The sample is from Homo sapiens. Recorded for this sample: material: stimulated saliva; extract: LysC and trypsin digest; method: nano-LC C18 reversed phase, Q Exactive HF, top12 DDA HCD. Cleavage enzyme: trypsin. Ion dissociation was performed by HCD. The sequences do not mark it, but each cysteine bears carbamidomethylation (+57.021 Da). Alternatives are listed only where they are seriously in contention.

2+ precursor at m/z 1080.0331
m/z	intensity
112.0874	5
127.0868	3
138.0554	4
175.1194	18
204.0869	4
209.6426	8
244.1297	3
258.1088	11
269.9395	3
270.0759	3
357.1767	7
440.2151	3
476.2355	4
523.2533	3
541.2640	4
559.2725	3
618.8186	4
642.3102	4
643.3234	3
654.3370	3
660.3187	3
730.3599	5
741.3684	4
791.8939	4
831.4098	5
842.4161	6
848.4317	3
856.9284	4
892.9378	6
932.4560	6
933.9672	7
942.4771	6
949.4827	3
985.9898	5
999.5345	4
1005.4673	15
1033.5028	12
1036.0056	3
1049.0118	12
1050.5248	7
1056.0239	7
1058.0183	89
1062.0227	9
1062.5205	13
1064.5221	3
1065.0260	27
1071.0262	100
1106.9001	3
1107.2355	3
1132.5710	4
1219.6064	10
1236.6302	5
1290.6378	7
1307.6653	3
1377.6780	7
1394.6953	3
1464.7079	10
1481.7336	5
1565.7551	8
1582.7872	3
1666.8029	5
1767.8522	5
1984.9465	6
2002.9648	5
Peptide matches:
- STSVTTTSSASVTTTSNASGRR (0.99)
PTMs: none; Formula: C83H147N29O38; Calculated monoisotopic mass: 2158.0462 Da; Error: +2.5 ppm; Matched intensity: 56%; Protein match: Keratin, type I cytoskeletal 13 (KRT13, P13646); Taxon: Homo sapiens; Residues the ladder does not order: S1-T2, S11-V12, T15-R21
Assigned peaks:
1071.0262  precursor-18^2
175.1194  y1
1033.5028  y10-17
258.1088  b3-18
1219.6064  y12-17
1464.7079  y15-17
1565.7551  y16-17
933.9672  y19-17^2
1050.5248  y10
1377.6780  y14-17
357.1767  b4-18
1290.6378  y13-17
892.9378  y18^2
1984.9465  b21
942.4771  y19^2
842.4161  y17^2
932.4560  y9-17
1481.7336  y15
1767.8522  y18-17
1236.6302  y12
112.0874  imm R-17
985.9898  y20^2
730.3599  y7-17
831.4098  y8-17
1132.5710  y11-17
791.8939  y16^2
741.3684  y15^2
618.8186  y12^2
476.2355  b5
1582.7872  y16
949.4827  y9
559.2725  b6-18
1394.6953  y14
654.3370  y13^2
1307.6653  y13
643.3234  y6-17
848.4317  y8
660.3187  b7-18